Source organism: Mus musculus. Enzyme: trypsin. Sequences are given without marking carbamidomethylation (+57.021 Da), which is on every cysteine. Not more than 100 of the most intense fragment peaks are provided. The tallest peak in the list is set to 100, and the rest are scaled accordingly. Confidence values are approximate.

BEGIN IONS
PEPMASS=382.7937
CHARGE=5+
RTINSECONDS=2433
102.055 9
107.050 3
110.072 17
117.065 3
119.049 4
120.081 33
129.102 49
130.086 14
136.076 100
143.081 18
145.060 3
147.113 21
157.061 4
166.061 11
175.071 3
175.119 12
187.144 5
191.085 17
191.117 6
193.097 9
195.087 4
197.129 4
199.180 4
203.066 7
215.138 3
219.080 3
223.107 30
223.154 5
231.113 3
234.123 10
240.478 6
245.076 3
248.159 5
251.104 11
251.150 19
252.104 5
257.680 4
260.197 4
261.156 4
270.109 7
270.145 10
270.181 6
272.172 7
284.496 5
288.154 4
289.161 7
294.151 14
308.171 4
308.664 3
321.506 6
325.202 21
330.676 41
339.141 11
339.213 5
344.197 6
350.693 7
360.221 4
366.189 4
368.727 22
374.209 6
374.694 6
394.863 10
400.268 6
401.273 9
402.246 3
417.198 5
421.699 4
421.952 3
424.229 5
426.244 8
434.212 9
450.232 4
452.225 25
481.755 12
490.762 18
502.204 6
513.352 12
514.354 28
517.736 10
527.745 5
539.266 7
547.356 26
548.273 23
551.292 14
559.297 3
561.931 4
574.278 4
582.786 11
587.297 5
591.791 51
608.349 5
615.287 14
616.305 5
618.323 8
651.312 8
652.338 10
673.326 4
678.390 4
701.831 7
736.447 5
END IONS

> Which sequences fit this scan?
1. IIHGSGYSDEDKRGFTK [confident, 98%]

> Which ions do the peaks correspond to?
mz,ion
147.11,y1
248.16,y2
608.35,y5
736.45,y6
368.73,y6²⁺
426.24,y7²⁺
284.50,y7³⁺
490.76,y8²⁺
548.27,y9²⁺
591.79,y10²⁺
394.86,y10³⁺
673.33,y11²⁺
701.83,y12²⁺
561.93,y15³⁺
129.10,y1-H2O
130.09,y1-NH3
481.76,y8-H2O²⁺
539.27,y9-H2O²⁺
582.79,y10-H2O²⁺
199.18,a2
308.17,IHG internal
339.14,HGSG internal
102.06,imm. E
110.07,imm. H
120.08,imm. F
136.08,imm. Y

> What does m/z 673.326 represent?
m/z 673.326: y11²⁺, the last 11 residues (YSDEDKRGFTK), charge 2+.